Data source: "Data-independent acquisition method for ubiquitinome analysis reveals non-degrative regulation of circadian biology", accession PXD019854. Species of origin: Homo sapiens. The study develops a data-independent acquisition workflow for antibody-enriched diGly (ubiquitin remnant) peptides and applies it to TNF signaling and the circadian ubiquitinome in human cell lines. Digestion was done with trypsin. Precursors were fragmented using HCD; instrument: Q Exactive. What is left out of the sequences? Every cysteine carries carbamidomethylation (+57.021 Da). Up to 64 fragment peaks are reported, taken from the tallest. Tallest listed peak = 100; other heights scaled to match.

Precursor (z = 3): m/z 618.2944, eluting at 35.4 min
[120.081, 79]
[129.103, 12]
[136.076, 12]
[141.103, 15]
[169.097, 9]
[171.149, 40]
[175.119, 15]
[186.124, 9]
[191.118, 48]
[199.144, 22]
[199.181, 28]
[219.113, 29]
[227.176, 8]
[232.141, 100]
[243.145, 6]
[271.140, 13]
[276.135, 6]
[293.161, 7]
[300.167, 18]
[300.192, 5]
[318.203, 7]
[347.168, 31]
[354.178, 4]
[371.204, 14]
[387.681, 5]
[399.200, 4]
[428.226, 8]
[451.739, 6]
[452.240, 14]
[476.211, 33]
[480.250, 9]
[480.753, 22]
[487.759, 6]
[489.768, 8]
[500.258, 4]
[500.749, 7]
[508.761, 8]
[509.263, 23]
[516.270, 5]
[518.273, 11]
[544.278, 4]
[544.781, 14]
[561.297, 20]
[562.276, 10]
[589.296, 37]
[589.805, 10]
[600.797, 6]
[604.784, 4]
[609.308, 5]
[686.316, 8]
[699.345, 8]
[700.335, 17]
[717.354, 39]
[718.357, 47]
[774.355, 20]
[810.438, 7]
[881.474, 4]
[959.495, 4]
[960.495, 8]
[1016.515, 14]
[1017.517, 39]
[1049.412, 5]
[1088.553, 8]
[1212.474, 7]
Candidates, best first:
1. VVVTK[GG]YCDPDSYHR: 0.90
Error: +2.2 ppm | Explained intensity: 13% | Protein: Splicing factor U2AF 65 kDa subunit (U2AF2, P26368) | Position in protein: 458-471 | Precursor neutral mass: 1851.861 Da | Residues whose order the peaks leave open: V3-K5, C7-D8, P9-D10, S11-H13
Ions assigned: [(136.076, "imm Y"), (171.149, "a2"), (175.119, "y1"), (199.144, "b2"), (387.681, "y6^2+"), (562.276, "y4"), (774.355, "y6"), (1049.412, "y8"), (1212.474, "y9")]